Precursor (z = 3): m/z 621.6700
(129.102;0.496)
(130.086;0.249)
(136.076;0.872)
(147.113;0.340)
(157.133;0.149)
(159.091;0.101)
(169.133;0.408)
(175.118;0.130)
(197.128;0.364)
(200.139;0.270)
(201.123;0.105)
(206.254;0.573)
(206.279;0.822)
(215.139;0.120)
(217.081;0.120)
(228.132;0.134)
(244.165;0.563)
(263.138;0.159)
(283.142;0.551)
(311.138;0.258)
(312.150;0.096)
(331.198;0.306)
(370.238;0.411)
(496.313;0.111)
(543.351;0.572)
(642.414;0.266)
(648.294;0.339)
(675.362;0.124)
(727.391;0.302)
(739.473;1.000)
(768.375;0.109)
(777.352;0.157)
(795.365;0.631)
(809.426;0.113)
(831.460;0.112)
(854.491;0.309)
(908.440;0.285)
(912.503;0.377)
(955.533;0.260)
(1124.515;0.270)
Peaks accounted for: y1 at 147.113 | y2 at 244.165 | y3 at 331.198 | y5 at 543.351 | y6 at 642.414 | y7 at 739.473 | y7^2+ at 370.238 | y8 at 854.491 | y9 at 955.533 | b5 at 648.294 | b6 at 795.365 | b7 at 908.440 | b9 at 1124.515 | y1-18 at 129.102 | y1-17 at 130.086 | b6-18 at 777.352 | internal PV-28 at 169.133 | internal PV at 197.128 | internal LS at 201.123 | internal IT at 215.139 | internal TD at 217.081 | internal PVVLS at 496.313 | Y immonium at 136.076
Suggested sequence: [+42.0106]-KYEQGFITDPVVLSPK
Assignment confidence: 99%
Modified residues: acetylation on the N-terminus; Theoretical neutral mass: 1861.9826 Da; Matched intensity: 66%; Backbone bonds with an ion: 10 of 15; Taxon: Homo sapiens; Stretches of unproven order: K1-G5, V12-L13

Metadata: Sampled organism(s): Homo sapiens. Conditions of this sample: strain: OVISE; material: cultured cells; genotype: ARID1A mutant with tet-inducible wild-type ARID1A; treatment: doxycycline (ARID1A induction); dose: 1 µg/ml; time: 96 h; medium: RPMI 1640 with 10% fetal calf serum. The protease used was trypsin. Dissociation method: HCD.